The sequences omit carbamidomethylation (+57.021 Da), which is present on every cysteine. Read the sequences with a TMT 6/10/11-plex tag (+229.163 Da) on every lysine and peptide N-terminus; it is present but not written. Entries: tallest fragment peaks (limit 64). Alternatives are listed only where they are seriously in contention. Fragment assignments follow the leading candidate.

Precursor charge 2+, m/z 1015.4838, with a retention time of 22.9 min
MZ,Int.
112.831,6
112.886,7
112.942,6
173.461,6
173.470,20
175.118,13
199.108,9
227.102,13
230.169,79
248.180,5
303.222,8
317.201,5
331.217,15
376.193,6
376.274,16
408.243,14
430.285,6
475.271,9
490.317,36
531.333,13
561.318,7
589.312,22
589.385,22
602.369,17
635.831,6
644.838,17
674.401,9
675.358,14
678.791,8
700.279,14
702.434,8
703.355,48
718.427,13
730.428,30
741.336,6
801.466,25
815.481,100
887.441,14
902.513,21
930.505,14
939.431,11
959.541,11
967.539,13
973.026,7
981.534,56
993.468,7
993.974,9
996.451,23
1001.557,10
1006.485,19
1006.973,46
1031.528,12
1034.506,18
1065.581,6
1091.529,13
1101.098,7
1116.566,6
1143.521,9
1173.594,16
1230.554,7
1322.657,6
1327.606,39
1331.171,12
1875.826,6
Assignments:
  175.12 y(1) +R
  376.19 y(3) +NS
  741.34 y(6) +SMF
  939.43 y(8) +PT
  996.45 y(9) +G
  1143.52 y(10) +F
  1230.55 y(11) +S
  1327.61 y(12) +P
  331.22 b(1) +T
  475.27 b(3) +GS
  589.31 b(4) +N
  703.36 b(5) +N
  887.44 b(7) +PS
  1034.51 b(8) +F
  1091.53 b(9) +G
  303.22 a(1)
  561.32 a(4)
  675.36 a(5)
  1006.97 parent-NH3^2+
  230.17 intact tag
Peptide matches: {"TGSNNPSFGPTSMFNSR": "99%"}
Modified residues: only the fixed ones
Molecular formula: C83[13C]4H133N24[15N]O29S
Explained intensity: 38%
Bond coverage: 11 of 16
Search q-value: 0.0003
Neutral mass: 2028.953 Da

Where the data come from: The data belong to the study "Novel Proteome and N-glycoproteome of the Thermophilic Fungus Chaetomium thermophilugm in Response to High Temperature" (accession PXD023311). Species of origin: Thermochaetoides thermophila. Sample conditions: strain: CGMCC 3.17990; material: mycelium; medium: CCM medium; time: 3 days growth; temperature: 30, 50 and 55 °C mixed in one TMT set; fraction: 7. Peptides were generated by digestion with trypsin. The fragmentation method was HCD, and the measurements were made on Q Exactive Plus.